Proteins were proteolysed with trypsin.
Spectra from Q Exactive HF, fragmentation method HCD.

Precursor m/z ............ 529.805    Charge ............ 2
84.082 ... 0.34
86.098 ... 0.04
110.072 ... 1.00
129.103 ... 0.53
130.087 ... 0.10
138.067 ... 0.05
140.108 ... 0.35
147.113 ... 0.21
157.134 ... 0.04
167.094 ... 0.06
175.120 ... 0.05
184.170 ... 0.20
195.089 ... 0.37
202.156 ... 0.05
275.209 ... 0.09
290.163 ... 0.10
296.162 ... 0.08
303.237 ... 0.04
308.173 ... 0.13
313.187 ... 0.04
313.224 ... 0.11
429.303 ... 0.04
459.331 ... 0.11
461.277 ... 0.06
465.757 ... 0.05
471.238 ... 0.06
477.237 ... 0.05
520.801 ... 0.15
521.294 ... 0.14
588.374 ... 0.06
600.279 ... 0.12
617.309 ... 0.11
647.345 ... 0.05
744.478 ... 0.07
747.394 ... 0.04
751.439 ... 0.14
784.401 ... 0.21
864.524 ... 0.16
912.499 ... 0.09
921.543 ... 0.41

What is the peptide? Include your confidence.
{"HGLYEK[+56.0262]KK": 0.85, "another sequence or form": 0.15}

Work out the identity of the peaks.
84.082  imm(K-NH3)
86.098  imm(L/I)
110.072  imm(H)
129.103  y1-H2O
130.087  y1-NH3
147.113  y1
167.094  a2
195.089  b2
275.209  y2
290.163  b3-H2O
308.173  b3
313.224  internal-K[+56.0262]K
459.331  y3
461.277  y7²⁺
471.238  b4
477.237  internal-YEK[+56.0262]
520.801  precursor-H2O²⁺
521.294  precursor-NH3²⁺
588.374  y4
600.279  b5
751.439  y5
784.401  b6
864.524  y6
912.499  b7
921.543  y7

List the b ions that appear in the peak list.
b2, b3, b4, b5, b6 and b7.

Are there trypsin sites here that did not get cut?
n = 1; after K7.